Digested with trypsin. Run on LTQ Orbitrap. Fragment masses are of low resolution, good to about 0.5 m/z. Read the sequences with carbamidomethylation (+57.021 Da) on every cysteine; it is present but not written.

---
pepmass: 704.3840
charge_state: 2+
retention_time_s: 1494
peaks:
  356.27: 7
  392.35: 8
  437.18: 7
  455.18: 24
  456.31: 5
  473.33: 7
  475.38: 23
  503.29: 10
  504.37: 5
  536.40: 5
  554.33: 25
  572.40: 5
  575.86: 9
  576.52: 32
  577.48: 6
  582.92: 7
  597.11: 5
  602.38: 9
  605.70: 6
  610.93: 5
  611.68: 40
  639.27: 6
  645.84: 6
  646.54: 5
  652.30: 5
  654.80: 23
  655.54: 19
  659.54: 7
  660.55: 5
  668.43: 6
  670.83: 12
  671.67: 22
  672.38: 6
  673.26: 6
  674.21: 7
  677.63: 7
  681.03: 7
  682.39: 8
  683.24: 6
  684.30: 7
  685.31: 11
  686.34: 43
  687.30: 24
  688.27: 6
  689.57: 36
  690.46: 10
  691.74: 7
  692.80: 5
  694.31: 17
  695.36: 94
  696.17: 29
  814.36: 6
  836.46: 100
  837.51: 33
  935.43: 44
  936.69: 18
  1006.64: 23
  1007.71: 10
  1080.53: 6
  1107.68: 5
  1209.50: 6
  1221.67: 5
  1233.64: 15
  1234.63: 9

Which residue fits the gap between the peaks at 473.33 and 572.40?
The residue mass of valine (V) is 99.07, which matches the gap of 99.07.

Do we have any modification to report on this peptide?
Negative.

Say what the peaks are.
- 475.38: y4
- 576.52: y5
- 689.57: y6
- 836.46: y7
- 935.43: y8
- 1006.64: y9
- 1107.68: y10
- 582.92: y11²⁺
- 1221.67: y12
- 611.68: y12²⁺
- 654.80: y13²⁺
- 473.33: b6
- 572.40: b7
- 1233.64: b13
- 672.38: y6-NH3
- 602.38: y12-H2O²⁺
- 455.18: b6-H2O
- 554.33: b7-H2O or y10²⁺
- 695.36: precursor-H2O²⁺
- 456.31: b6-H2O+i
- 577.48: y5+i
- 690.46: y6+i
- 837.51: y7+i
- 1007.71: y9+i
- 1234.63: b13+i

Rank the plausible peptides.
VSGGTAVFITGKDR
Match confidence: secure

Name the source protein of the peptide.
von Willebrand factor A domain-containing protein 5A (Vwa5a, Q99KC8), residues 436 to 449.